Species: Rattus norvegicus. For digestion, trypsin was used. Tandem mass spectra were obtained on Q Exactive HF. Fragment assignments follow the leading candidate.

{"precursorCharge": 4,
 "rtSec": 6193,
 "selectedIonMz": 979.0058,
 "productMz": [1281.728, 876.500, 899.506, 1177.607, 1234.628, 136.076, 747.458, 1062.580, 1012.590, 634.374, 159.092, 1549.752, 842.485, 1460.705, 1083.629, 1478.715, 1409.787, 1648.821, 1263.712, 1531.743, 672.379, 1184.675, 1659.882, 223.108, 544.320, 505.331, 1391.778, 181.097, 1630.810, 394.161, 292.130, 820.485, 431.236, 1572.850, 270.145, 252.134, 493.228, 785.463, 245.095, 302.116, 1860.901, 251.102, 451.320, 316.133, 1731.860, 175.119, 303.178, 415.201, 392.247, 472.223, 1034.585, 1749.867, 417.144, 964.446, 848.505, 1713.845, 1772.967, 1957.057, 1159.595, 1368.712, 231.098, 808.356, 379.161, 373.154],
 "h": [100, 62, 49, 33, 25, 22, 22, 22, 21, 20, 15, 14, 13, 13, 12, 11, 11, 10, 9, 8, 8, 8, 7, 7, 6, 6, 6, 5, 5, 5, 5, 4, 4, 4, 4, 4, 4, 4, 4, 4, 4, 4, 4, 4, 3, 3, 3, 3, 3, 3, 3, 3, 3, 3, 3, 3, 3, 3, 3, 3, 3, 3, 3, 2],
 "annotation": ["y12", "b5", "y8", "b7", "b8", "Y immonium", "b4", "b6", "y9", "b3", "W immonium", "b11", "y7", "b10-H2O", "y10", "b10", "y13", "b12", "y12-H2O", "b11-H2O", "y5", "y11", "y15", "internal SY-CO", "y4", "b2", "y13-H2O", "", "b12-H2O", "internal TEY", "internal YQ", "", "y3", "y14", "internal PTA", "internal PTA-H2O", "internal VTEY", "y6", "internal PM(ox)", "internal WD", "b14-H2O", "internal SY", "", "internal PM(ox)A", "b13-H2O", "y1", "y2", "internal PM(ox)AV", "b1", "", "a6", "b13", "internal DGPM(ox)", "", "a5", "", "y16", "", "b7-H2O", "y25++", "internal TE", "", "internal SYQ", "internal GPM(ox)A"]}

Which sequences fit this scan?
(tmtpro)-SIELEWDGPM(ox)AVTEYVISYQPTALGGLQLQQR, 0.99